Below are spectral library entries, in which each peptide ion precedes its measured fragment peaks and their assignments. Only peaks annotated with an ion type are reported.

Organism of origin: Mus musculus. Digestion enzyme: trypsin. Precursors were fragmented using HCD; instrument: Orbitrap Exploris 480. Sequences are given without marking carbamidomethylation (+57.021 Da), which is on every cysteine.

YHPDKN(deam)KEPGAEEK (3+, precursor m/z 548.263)
110.071 | 428 (imm H)
129.102 | 786 (y1-H2O)
130.086 | 99 (y1-NH3)
136.076 | 172 (imm Y)
147.113 | 153 (y1)
213.087 | 71 (internal-PD)
226.118 | 98 (internal-PGA)
235.117 | 68 (internal-HP)
244.129 | 66 (internal-DK)
258.144 | 177 (y2-H2O)
273.134 | 327 (a2)
276.155 | 165 (y2)
301.129 | 999 (b2)
315.659 | 88 (y6(2+))
341.182 | 101 (internal-PDK)
355.164 | 112 (internal-EPGA)
565.792 | 120 (y10(2+))
612.299 | 78 (y6-H2O)
630.311 | 665 (y6)
662.825 | 83 (y12-H2O(2+))
671.825 | 416 (y12(2+))
713.347 | 176 (internal-PDKN(deam)KE)
741.343 | 99 (y7-H2O)
887.449 | 70 (y8)
1002.483 | 81 (y9)
Confidence in the match: 98%